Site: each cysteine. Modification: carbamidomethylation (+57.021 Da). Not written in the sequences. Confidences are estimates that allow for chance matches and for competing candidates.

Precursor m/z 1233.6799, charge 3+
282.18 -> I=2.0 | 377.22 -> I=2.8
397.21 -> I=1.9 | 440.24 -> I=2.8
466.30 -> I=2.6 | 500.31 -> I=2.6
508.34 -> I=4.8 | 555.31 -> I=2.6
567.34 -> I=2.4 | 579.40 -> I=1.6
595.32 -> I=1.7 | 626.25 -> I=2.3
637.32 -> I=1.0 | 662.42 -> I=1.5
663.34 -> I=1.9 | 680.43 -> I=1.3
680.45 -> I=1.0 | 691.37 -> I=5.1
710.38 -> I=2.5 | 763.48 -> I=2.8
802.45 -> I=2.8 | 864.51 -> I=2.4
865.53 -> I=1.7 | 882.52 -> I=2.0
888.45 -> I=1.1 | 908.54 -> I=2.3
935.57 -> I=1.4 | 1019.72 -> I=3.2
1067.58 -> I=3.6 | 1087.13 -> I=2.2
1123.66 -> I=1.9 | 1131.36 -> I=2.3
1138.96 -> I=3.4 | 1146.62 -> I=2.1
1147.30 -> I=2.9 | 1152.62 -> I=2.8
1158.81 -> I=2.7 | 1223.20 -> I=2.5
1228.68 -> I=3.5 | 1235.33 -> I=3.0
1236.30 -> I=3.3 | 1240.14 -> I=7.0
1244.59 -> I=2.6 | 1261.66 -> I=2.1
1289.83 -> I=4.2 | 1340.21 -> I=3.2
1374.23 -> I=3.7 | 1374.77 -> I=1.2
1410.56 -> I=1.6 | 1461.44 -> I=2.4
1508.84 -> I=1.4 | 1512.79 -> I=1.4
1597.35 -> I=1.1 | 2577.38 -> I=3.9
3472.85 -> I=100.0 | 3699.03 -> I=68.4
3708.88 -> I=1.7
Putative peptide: IIPAIATTTAAVVGLVCLELYKVVQGHQQLDSYK
ID confidence: tentative, 60%
Marked peaks: 282.18 -> int(IPA); 397.21 -> y3; 508.34 -> b5; 555.31 -> int(PAIATT); 662.42 -> b7-H2O; 680.43 -> b7; 763.48 -> b8-H2O; 864.51 -> b9-H2O; 882.52 -> b9; 935.57 -> b10-H2O; 1123.66 -> b12; 1512.79 -> y13-NH3; 3472.85 -> y32

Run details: The sample under study is from Mus musculus. Sample details: material: sperm from caudal epididymis; time: 8 weeks old; multiplexed genotypes: Tmem232 knockout and wild type. Proteolytic enzyme: trypsin. Mass spectrometer used: timsTOF Pro. Note that fragments of known charge are reported as if singly charged.